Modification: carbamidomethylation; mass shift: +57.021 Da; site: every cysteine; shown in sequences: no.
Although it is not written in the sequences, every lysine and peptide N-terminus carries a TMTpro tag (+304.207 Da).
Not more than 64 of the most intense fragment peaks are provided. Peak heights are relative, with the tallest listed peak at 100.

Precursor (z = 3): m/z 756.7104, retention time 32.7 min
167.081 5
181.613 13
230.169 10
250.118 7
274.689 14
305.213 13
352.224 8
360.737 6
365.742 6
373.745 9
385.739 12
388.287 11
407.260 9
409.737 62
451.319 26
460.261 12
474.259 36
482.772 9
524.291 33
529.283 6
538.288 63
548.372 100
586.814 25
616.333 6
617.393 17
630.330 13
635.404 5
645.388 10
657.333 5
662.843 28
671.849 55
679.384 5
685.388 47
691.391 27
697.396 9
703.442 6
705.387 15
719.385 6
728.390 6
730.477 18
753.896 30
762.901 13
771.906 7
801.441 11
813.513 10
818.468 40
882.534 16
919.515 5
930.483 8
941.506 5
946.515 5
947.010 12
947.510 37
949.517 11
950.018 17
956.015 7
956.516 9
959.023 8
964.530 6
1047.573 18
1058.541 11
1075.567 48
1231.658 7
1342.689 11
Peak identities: 451.32 -> y1 +K; 548.37 -> y2 +P; 274.69 -> y2^2+; 703.44 -> b3 +RLE; 352.22 -> b3^2+; 818.47 -> b4 +D; 409.74 -> b4^2+; 947.51 -> b5 +E; 474.26 -> b5^2+; 1075.57 -> b6 +Q; 538.29 -> b6^2+; 586.81 -> b7^2+ +P; 630.33 -> b8^2+ +S; 617.39 -> y3-98; 730.48 -> y4-98; 365.74 -> y4-98^2+; 801.44 -> b4-17; 930.48 -> b5-17; 1058.54 -> b6-17; 529.28 -> b6-18^2+; 1342.69 -> b9-98; 671.85 -> b9-98^2+; 728.39 -> b10-98^2+; 919.52 -> a5; 1047.57 -> a6; 305.21 -> tag ion
Sequence: RLEDEQPST[+79.9663]LS[+79.9663]PK (95%)
Error: -0.1 ppm
Explained intensity: 59%
Bonds covered: 8 of 12
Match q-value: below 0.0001
Source protein: Isoform 2 of Calcium-activated potassium channel subunit alpha-1 (KCNMA1, Q12791-2)
Measured neutral mass: 2267.109 Da
Residues whose order the peaks leave open: R1-E3, T9-S11

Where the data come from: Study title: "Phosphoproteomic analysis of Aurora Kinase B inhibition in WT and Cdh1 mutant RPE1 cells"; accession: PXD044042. Taxonomy: Homo sapiens. Sample details: strain: RPE1; material: cells; tmt mix: wild type and Cdh1 mutant, barasertib and untreated. Digestion of the proteins employed trypsin. Instrument used: Orbitrap Eclipse. Fragmentation used: HCD.